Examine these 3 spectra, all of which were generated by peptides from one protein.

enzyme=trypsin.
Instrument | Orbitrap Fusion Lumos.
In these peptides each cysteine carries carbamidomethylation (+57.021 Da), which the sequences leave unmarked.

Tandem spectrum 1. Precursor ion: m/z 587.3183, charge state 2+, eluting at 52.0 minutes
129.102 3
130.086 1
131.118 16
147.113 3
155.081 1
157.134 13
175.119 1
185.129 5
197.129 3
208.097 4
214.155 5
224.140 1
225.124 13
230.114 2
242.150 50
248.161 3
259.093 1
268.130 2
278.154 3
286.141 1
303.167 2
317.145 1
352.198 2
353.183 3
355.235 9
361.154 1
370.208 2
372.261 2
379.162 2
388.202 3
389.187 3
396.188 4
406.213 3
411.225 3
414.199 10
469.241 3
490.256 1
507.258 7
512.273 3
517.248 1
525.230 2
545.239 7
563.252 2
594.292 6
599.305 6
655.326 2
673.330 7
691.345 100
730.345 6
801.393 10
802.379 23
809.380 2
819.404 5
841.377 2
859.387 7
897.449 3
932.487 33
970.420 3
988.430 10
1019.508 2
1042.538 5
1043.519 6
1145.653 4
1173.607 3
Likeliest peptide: LQLQPSTQMK
Probability correct: 99%
Fragment ions:
691.345 y6
242.150 b2
932.487 y8
802.379 y7-NH3
225.124 b2-NH3
414.199 int QPST
801.393 y7-H2O
355.235 b3
673.330 y6-H2O
507.258 y4
545.239 int PSTQM
594.292 y5
1043.519 y9-NH3
1042.538 y9-H2O
819.404 y7
214.155 a2
389.187 y3-NH3
147.113 y1
406.213 y3
129.102 y1-H2O
278.154 y2
388.202 y3-H2O
268.130 int PST-H2O
370.208 int QLQ
230.114 int TQ
130.086 y1-NH3
317.145 int STQ
361.154 int TQM
286.141 int PST
224.140 b2-H2O

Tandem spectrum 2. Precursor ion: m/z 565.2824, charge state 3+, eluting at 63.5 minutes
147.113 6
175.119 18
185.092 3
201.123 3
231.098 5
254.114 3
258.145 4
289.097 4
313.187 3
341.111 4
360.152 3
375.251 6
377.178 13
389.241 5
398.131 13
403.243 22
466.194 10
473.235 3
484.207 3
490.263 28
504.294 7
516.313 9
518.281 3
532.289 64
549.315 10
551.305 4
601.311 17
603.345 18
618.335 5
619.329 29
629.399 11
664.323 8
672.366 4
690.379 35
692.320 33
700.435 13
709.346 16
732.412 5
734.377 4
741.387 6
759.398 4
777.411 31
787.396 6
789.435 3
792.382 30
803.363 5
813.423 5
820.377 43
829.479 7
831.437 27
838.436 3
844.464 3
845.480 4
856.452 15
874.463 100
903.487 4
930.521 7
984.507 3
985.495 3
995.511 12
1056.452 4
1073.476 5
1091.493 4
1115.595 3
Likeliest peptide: RFVECQPSSLLSDR
Probability correct: 99%
Fragment ions:
874.463 y8
532.289 b4
820.377 b6
690.379 y6
692.320 b5
777.411 y7
792.382 a6
490.263 y4
403.243 b3
603.345 y5
175.119 y1
856.452 y8-H2O
377.178 y3
664.323 a5
504.294 a4
375.251 a3
1073.476 b9-H2O
759.398 y7-H2O
672.366 y6-H2O
289.097 int CQ
1091.493 b9
185.092 int PS
473.235 y4-NH3
984.507 y9-H2O
985.495 y9-NH3
201.123 int SL
360.152 y3-NH3
Likely co-fragmented peptide: EATEALIIDR, charge 2, m/z 565.81; its peaks: y4 516.313, y5 629.399, y6 700.435, y7 829.479, y8 930.521

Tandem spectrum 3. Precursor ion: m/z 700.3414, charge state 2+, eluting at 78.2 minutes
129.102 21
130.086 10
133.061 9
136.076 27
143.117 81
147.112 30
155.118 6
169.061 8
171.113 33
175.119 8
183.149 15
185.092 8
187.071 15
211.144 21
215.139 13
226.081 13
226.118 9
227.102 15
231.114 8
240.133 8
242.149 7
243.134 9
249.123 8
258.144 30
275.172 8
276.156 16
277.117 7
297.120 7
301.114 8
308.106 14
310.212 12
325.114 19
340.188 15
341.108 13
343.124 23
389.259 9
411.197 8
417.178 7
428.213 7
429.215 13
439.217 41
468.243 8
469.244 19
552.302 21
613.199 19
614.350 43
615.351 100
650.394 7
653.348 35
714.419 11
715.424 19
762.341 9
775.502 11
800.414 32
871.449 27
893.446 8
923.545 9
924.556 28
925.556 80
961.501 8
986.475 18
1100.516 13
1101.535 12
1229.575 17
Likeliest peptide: GLENDAFTLYEK
Probability correct: 99%
Fragment ions:
143.117 a2
439.217 y3
653.348 y5
171.113 b2
800.414 y6
147.112 y1
258.144 y2-H2O
136.076 Imm-Y
871.449 y7
129.102 y1-H2O
552.302 y4
986.475 y8
1229.575 y10
276.156 y2
1100.516 y9
130.086 y1-NH3
301.114 int NDA

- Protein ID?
  Uncharacterized protein (g.31530, A0A1B6GWY4, Cuerna arida).

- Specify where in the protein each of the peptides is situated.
  GLENDAFTLYEK (92-103), RFVECQPSSLLSDR (311-324), LQLQPSTQMK (548-557).

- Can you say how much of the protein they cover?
  That is 36 of 604 residues, so 6%.